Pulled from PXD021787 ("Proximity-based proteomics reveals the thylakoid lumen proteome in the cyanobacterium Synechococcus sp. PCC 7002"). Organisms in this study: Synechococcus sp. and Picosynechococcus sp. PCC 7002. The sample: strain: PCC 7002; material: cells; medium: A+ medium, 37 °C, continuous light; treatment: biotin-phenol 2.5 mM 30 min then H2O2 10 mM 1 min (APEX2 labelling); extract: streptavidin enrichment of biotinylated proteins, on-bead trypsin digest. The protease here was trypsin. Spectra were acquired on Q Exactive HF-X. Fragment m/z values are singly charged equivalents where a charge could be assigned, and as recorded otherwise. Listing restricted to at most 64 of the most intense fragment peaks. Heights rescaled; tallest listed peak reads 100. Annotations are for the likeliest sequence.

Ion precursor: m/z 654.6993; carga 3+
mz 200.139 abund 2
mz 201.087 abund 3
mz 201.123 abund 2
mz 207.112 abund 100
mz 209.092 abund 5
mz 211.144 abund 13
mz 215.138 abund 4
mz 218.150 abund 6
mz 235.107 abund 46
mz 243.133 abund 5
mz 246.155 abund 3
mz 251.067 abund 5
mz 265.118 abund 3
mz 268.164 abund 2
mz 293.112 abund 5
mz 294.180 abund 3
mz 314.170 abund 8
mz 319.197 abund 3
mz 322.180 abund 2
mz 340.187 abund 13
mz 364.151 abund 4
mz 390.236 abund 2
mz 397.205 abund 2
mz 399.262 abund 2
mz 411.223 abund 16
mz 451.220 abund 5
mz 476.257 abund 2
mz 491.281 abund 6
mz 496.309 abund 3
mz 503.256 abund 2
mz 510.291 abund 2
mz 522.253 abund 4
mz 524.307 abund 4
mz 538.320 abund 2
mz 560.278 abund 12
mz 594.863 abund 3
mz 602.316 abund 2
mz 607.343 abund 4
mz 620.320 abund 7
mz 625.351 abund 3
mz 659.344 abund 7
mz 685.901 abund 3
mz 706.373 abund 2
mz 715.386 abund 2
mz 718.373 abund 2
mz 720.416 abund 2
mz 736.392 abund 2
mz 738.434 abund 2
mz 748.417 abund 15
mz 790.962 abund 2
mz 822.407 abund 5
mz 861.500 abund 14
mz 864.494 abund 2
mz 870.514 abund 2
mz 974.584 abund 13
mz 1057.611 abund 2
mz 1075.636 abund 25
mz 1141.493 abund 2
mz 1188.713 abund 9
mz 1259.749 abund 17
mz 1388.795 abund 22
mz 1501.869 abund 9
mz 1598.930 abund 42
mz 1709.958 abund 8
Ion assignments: 218.150 y2 +AK, 319.197 y3 +T, 390.236 y4 +A, 491.281 y5 +T, 620.320 y6 +E, 748.417 y7 +K, 861.500 y8 +L, 974.584 y9 +L, 1075.636 y10 +T, 538.320 y10^2, 1188.713 y11 +L, 594.863 y11^2, 1259.749 y12 +A, 1388.795 y13 +E, 1501.869 y14 +L, 1598.930 y15 +P, 864.494 y16^2 +E, 235.107 b2 +AY, 364.151 b3 +E, 736.392 b13^2, 200.139 y2-H2O, 201.123 y2-NH3, 602.316 y6-H2O, 1057.611 y10-H2O, 685.901 y13-H2O^2, 790.962 y15-H2O^2, 1709.958 y16-H2O, 207.112 a2, 201.087 EA internal, 211.144 PL internal, 215.138 LT internal, 243.133 LE internal, 265.118 YE-CO internal, 293.112 YE internal, 314.170 LEA internal, 340.187 EPL internal, 411.223 PLEA internal, 524.307 PLEAL internal, 625.351 PLEALT internal
Rank 1: AYEPLEALTLLKETATAK
Confidence in the match: 0.99
Competing matches: none close
Elemental formula: C89H148N20O29; Explained intensity: 85%; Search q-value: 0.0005; Precursor neutral mass: 1961.076 Da; Order not shown by the fragments: A1-Y2, A17-K18